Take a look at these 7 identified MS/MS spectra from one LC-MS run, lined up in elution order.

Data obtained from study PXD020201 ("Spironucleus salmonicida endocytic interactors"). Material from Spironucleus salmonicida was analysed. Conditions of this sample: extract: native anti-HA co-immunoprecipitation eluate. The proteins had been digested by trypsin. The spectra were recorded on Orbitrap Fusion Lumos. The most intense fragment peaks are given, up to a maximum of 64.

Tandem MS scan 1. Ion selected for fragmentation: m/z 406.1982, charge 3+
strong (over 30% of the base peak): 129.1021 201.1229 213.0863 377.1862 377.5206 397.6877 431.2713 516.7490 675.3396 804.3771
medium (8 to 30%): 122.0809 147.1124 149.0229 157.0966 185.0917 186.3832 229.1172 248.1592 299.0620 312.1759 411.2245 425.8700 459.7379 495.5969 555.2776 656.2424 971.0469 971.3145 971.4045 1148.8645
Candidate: SPDLEEDQRK
Probability correct: 0.99
Mods: none; Theoretical neutral mass: 1215.5731 Da; Backbone bonds with an ion: 6 of 9; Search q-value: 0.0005; Neutral mass: 1215.573 Da; Residues whose order the peaks leave open: D3-L4, E6-D7, Q8-R9
Identified fragments: 129.1021 y1-H2O; 147.1124 y1; 157.0966 a2; 185.0917 b2; 377.1862 y9+++; 377.5206 y9+++ 13C; 431.2713 y3; 516.7490 y8++; 675.3396 y5; 804.3771 y6

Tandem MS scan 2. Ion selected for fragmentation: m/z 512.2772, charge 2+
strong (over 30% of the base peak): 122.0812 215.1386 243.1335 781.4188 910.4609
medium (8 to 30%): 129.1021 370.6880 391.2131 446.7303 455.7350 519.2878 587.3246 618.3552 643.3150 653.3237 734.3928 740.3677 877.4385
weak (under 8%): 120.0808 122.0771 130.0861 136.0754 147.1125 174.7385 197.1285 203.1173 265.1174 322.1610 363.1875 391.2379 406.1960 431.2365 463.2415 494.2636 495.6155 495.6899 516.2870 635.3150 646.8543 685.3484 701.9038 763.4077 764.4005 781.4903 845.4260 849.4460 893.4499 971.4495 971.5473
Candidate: LEYVRSEK
Probability correct: 0.99
Mods: none; Theoretical neutral mass: 1022.5397 Da; Backbone bonds with an ion: 6 of 7; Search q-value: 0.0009; Neutral mass: 1022.540 Da; Residues whose order the peaks leave open: S6-E7
Identified fragments: 129.1021 y1-H2O; 130.0861 y1-NH3; 136.0754 immonium Y; 147.1125 y1; 215.1386 a2; 243.1335 b2; 363.1875 y3; 391.2131 y6++; 406.1960 b3; 446.7303 y7-H2O++; 455.7350 y7++; 519.2878 y4; 618.3552 y5; 763.4077 y6-H2O; 781.4188 y6; 849.4460 a7; 877.4385 b7; 910.4609 y7
Further peaks fit a co-eluting peptide: IQDKEAIPPDQQR/3 at m/z 513.27, with 431.2365 y3; 643.3150 y5; 685.3484 b6; 740.3677 y6

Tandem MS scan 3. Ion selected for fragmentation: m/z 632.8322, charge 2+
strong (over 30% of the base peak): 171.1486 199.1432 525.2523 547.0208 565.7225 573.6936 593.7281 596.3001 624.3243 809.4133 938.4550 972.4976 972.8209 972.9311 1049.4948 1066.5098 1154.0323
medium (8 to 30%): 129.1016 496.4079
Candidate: VVQENVYASQK
Probability correct: 0.90
Mods: none; Theoretical neutral mass: 1263.6459 Da; Backbone bonds with an ion: 4 of 10; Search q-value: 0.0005; Neutral mass: 1263.650 Da; Residues whose order the peaks leave open: N5-V6, Y7-K11
Identified fragments: 129.1016 y1-H2O; 171.1486 a2; 199.1432 b2; 525.2523 y9-NH3++; 596.3001 y5; 809.4133 y7; 938.4550 y8; 1049.4948 y9-NH3; 1066.5098 y9

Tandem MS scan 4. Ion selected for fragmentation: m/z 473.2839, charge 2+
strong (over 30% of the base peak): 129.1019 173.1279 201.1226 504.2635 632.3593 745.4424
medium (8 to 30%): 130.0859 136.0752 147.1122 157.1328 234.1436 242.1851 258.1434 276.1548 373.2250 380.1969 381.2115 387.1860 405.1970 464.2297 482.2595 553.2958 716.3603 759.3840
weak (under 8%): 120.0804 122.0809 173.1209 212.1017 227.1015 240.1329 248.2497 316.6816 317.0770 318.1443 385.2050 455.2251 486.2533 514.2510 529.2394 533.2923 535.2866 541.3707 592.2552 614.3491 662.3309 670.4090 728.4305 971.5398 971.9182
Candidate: SILKVEEK
Probability correct: 0.99
Mods: none; Theoretical neutral mass: 944.5542 Da; Backbone bonds with an ion: 6 of 7; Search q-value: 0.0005; Neutral mass: 944.553 Da; Residues whose order the peaks leave open: S1-I2
Identified fragments: 129.1019 y1-H2O; 130.0859 y1-NH3; 147.1122 y1; 173.1279 a2; 201.1226 b2; 242.1851 int(LK); 258.1434 y2-H2O; 276.1548 y2; 316.6816 y5++; 373.2250 y6++; 387.1860 y3-H2O; 405.1970 y3; 486.2533 y4-H2O; 504.2635 y4; 541.3707 b5; 614.3491 y5-H2O; 632.3593 y5; 670.4090 b6; 745.4424 y6

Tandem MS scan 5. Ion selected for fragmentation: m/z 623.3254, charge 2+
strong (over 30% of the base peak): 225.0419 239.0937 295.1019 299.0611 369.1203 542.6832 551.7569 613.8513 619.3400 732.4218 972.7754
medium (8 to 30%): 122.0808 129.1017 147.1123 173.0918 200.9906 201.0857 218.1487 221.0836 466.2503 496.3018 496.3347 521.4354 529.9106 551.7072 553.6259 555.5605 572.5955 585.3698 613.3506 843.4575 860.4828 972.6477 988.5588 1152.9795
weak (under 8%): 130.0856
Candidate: EAANQISSNLAK
Probability correct: 0.99
Mods: none; Theoretical neutral mass: 1244.6361 Da; Backbone bonds with an ion: 6 of 11; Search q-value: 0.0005; Neutral mass: 1244.636 Da; Residues whose order the peaks leave open: E1-A2, A3-N4, S7-L10
Identified fragments: 129.1017 y1-H2O; 130.0856 y1-NH3; 147.1123 y1; 173.0918 a2; 201.0857 b2; 218.1487 y2; 619.3400 y6; 732.4218 y7; 843.4575 y8-NH3; 860.4828 y8

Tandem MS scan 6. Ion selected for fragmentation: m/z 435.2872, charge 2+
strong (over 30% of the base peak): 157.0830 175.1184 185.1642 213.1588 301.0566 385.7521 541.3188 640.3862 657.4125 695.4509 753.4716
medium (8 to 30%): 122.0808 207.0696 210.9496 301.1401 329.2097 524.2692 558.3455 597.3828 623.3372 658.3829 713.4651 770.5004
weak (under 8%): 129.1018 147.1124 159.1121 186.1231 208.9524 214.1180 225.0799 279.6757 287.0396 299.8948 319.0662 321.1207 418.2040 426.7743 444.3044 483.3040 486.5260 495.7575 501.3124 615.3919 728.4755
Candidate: VLVNIRR
Probability correct: 0.98
Mods: none; Theoretical neutral mass: 868.5607 Da; Backbone bonds with an ion: 5 of 6; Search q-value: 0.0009; Neutral mass: 868.560 Da; Residues whose order the peaks leave open: I5-R6
Identified fragments: 175.1184 y1; 185.1642 a2; 186.1231 int(VN-CO); 213.1588 b2; 214.1180 int(VN); 279.6757 y4++; 329.2097 y5++; 385.7521 y6++; 426.7743 precursor-NH3++; 444.3044 y3; 483.3040 int(VNIR); 541.3188 y4-NH3; 558.3455 y4; 640.3862 y5-NH3; 657.4125 y5; 695.4509 b6; 753.4716 y6-NH3; 770.5004 y6

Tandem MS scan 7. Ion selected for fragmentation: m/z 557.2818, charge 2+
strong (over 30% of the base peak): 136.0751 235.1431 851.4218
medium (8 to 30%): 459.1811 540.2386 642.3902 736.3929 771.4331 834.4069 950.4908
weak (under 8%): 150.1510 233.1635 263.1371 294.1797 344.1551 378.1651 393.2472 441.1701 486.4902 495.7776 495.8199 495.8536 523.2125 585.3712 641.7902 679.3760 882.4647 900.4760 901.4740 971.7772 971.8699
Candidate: YVDGSQAVFK
Probability correct: 0.99
Mods: none; Theoretical neutral mass: 1112.5502 Da; Backbone bonds with an ion: 6 of 9; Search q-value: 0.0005; Neutral mass: 1112.549 Da; Residues whose order the peaks leave open: S5-A7, F9-K10
Identified fragments: 136.0751 immonium Y; 235.1431 a2; 263.1371 b2; 294.1797 y2; 344.1551 int(GSQA); 378.1651 b3; 393.2472 y3; 679.3760 y6; 736.3929 y7; 851.4218 y8; 950.4908 y9